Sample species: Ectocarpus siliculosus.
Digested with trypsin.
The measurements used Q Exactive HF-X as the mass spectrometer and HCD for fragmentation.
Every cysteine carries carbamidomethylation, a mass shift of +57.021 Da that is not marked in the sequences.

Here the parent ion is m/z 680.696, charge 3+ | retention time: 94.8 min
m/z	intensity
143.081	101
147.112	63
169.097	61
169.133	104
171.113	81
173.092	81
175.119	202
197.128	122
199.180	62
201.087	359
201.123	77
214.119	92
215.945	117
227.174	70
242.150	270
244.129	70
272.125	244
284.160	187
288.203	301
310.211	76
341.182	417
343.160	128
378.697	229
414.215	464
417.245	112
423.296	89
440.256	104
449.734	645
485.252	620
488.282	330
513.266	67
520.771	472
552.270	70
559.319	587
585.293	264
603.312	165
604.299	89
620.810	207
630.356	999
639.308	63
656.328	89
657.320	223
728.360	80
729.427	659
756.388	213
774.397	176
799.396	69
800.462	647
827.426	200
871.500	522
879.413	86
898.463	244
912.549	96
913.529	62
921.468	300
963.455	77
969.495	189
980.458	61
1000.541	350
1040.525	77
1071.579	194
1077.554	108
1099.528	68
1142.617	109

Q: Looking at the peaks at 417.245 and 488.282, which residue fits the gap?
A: The two peaks differ by 71.037; this matches alanine (A), residue mass 71.037.

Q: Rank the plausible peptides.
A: IQGAESAVAAAAEAAVAAAELR [99%]

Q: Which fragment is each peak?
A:
| m/z | ion |
|---|---|
| 143.081 | AA internal |
| 171.113 | AV internal |
| 173.092 | AE-CO internal |
| 175.119 | y1 |
| 201.087 | AE internal |
| 214.119 | AAA internal |
| 242.150 | b2 |
| 272.125 | AAE internal |
| 288.203 | y2 |
| 343.160 | AAAE internal |
| 417.245 | y3 |
| 488.282 | y4 |
| 559.319 | y5 |
| 630.356 | y6 |
| 639.308 | b7-H2O |
| 657.320 | b7 |
| 729.427 | y7 |
| 756.388 | b8 |
| 800.462 | y8 |
| 827.426 | b9 |
| 871.500 | y9 |
| 898.463 | b10 |
| 969.495 | b11 |
| 1000.541 | y10 |
| 1071.579 | y11 |
| 1142.617 | y12 |

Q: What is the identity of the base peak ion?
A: m/z 630.356 is assigned as y6, that is, the last 6 residues (AAAELR), charge 1+.